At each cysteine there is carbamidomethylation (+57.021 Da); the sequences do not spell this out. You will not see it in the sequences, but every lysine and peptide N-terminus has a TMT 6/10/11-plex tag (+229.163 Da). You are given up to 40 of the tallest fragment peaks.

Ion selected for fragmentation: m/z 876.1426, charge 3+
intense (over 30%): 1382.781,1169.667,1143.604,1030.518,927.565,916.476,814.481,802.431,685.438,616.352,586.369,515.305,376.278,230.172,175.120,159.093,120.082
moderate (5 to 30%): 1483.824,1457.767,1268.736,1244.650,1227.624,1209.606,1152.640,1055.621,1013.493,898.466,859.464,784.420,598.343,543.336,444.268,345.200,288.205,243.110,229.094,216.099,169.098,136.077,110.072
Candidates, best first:
1. DVATWNNLTNVNQIEVGQLLR	0.99
Calculated mass: 2625.4078 Da | Error: -0.7 ppm | Matched intensity: 87% | Neutral mass: 2625.406 Da | Order not shown by the fragments: G17-L19
Peak labels: y1 175.120, y2 288.205, y5 586.369, y6 685.438, y7 814.481, y8 927.565, y9 1055.621, y10 1169.667, y11 1268.736, y12 1382.781, y13 1483.824, b1 345.200, b2 444.268, b3 515.305, b4 616.352, b5 802.431, b6 916.476, b7 1030.518, b8 1143.604, b9 1244.650, b11 1457.767, y10-NH3 1152.640, b4-H2O 598.343, b5-H2O 784.420, b6-H2O 898.466, b7-NH3 1013.493, b9-NH3 1227.624, int(TN) 216.099, int(NN) 229.094, int(NQ) 243.110, immonium W 159.093, cleaved tag 230.172

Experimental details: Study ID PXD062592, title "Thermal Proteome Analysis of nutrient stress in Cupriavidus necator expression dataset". Biological source: Cupriavidus necator H16. The study examines how Cupriavidus necator H16 responds to nitrogen limitation, which induces PHA bioplastic production. Cells were grown 48 h in minimal gluconate medium with full or limited ammonium. They were compared by expression proteomics and by TMT-labelled thermal proteome profiling of intact cells across a heat gradient. Sample conditions: strain: H16; material: cells. The enzyme used for digestion was trypsin. The measurements were made on Q Exactive. The software merged each recognised isotope cluster into one peak at charge 1.